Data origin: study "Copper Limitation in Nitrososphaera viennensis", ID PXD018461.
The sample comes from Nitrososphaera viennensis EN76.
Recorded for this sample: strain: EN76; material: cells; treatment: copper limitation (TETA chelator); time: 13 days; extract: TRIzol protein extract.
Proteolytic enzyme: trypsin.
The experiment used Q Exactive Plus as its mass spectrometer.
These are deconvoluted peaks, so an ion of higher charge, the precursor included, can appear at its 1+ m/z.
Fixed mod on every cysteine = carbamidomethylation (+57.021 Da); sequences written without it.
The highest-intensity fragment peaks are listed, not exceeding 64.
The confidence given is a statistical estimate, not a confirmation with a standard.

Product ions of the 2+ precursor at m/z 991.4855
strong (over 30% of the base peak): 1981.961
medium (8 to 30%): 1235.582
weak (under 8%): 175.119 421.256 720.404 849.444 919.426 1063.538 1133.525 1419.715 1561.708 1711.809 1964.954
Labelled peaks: y1 175.119, y3 421.256, y6 720.404, y7 849.444, y9 1063.538, y11 1235.582, y13 1419.715, y15 1711.809, b8 919.426, b10 1133.525, b14 1561.708, p 1981.961
Ranked matches:
* NRYEAIGDVDEAIDFVR (prob. 99%)
Mods: none; Elemental formula: C86H132N24O30; Mass error: +1.2 ppm; Share of listed intensity explained: 96%; Bonds covered: 8 of 16; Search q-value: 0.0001; Species: Nitrososphaera viennensis; Observed mass: 1980.956 Da; Order taken from the database: N1-R2, Y3-E4, A5-I6, G7-D8, V9-D10, A12-D14, F15-V16